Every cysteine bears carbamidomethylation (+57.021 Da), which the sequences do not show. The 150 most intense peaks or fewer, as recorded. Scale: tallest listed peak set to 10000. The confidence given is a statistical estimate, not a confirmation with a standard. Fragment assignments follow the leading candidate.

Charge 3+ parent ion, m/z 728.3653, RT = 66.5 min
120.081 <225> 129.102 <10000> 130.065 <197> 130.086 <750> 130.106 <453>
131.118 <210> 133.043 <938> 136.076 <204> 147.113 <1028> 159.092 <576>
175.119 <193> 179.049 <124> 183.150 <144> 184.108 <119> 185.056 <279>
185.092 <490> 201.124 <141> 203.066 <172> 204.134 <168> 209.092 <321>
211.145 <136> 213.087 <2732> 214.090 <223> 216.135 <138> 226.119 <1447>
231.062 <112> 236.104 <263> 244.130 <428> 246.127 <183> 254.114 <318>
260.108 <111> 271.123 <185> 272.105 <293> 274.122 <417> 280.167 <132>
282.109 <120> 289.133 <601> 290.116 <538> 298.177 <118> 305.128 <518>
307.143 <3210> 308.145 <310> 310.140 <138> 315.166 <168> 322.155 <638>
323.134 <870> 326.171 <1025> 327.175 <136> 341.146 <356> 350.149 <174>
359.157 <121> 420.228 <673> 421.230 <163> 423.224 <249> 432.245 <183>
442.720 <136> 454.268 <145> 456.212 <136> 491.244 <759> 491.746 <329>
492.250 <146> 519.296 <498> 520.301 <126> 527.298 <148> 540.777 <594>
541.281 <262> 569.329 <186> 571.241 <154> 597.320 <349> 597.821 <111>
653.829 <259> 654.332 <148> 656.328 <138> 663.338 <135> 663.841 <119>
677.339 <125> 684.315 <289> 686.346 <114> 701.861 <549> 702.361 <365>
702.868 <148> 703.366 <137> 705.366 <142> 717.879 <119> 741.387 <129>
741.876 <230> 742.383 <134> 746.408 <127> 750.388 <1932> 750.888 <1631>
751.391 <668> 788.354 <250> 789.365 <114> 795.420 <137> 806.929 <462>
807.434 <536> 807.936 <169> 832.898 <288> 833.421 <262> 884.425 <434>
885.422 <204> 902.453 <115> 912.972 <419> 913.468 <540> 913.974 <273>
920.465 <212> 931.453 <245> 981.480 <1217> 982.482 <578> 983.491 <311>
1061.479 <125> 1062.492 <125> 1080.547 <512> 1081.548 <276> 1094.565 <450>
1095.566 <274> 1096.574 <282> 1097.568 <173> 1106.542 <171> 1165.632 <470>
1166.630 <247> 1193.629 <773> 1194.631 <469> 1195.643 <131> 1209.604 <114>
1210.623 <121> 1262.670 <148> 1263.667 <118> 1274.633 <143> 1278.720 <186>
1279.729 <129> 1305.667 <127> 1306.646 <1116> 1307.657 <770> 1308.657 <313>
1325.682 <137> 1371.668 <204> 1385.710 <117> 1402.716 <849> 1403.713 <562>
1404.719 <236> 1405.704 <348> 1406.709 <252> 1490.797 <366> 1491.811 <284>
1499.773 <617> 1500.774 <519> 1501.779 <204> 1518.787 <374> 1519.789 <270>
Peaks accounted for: 120.081 is F immonium; 129.102 is y1-H2O+; 130.086 is y1-NH3+; 130.106 is y1-H2O+ isotope; 133.043 is C(cam) immonium; 147.113 is y1+; 203.066 is a2+; 231.062 is b2+; 289.133 is y2-H2O+; 290.116 is y2-NH3+; 307.143 is y2+; 308.145 is y2+ isotope; 326.171 is internal PDL; 327.175 is internal PDL isotope; 341.146 is b3-H2O+; 359.157 is b3+; 420.228 is y3+; 421.230 is y3+ isotope; 423.224 is internal PDLP; 454.268 is internal KPDL; 456.212 is b4+; 519.296 is y4+; 520.301 is y4+ isotope; 571.241 is b5+; 656.328 is a6+; 684.315 is b6+; 701.861 is y12++; 702.361 is y12++ isotope; 702.868 is y12++ 2nd isotope; 703.366 is y12++ 3rd isotope; 705.366 is y6+; 741.387 is y13-H2O++; 741.876 is y13-NH3++; 742.383 is y13-NH3++ isotope; 750.388 is y13++; 750.888 is y13++ isotope; 751.391 is y13++ 2nd isotope; 806.929 is y14++; 807.434 is y14++ isotope; 807.936 is y14++ 2nd isotope; 832.898 is b15++; 912.972 is y16++; 913.468 is y16++ isotope; 913.974 is y16++ 2nd isotope; 931.453 is y8+; 1305.667 is y11+; 1402.716 is y12+; 1403.713 is y12+ isotope; 1404.719 is y12+ 2nd isotope; 1499.773 is y13+; 1500.774 is y13+ isotope; 1501.779 is y13+ 2nd isotope
Peptide: DDKPDLPPFARPEADVLCK
Estimated probability: 98%
Modified residues: only the fixed ones
Intensity explained: 53%
Bonds covered: 13 of 18
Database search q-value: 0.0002
Precursor neutral mass: 2182.074 Da

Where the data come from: Cleavage enzyme: trypsin. The instrument used was Q Exactive.